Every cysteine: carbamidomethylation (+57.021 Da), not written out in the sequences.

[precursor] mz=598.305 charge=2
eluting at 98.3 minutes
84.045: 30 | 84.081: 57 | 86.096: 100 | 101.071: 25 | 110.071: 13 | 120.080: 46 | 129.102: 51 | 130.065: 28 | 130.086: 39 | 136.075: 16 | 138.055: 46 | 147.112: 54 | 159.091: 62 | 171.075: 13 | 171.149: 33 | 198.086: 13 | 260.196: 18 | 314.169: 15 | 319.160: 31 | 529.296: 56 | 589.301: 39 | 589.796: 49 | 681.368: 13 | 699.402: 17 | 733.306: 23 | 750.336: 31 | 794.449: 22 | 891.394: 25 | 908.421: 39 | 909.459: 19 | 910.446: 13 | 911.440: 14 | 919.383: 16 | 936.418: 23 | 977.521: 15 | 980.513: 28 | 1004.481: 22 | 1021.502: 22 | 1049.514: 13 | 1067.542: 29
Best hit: AM(+15.99)NDLVEFLK
Estimated confidence: 0.90
Modifications: oxidation on M2; Molecular formula: C53H86N12O17S; Calculated mass: 1194.5955 Da; Intensity explained: 50%; Backbone bonds with an ion: 3 of 9; From protein: Alpha/beta hydrolase fold-3 domain-containing protein (MEDL_12315, A0A8S3QRD0); Location: 434-443; Organism: Mytilus edulis
Identified fragments: 147.112 (y1), 260.196 (y2), 977.521 (y8), 936.418 (b8), 1049.514 (b9), 129.102 (y1-H2O), 130.086 (y1-NH3), 919.383 (b8-NH3), 908.421 (a8), 1021.502 (a9), 589.301 (precursor-H2O 2+), 589.796 (precursor-NH3 2+), 84.045 (immonium E-H2O), 84.081 (immonium K-NH3), 86.096 (immonium L/I), 120.080 (immonium F)
Likely co-fragmented peptide: VVDALGIPIDGK (2+), giving 314.169 (b3), 319.160 (y3), 529.296 (y5), 699.402 (y7)

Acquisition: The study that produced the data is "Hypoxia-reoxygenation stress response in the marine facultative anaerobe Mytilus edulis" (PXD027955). The sample under study is from Mytilus edulis. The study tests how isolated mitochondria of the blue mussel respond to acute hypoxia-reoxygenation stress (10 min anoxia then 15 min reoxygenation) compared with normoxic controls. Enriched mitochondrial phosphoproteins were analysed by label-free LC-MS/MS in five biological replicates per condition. Recorded for this sample: material: digestive gland mitochondria; extract: phosphoprotein enrichment; treatment: hypoxia-reoxygenation (10 min anoxia, 15 min reoxygenation). The proteins had been digested by trypsin. The data come from Q Exactive.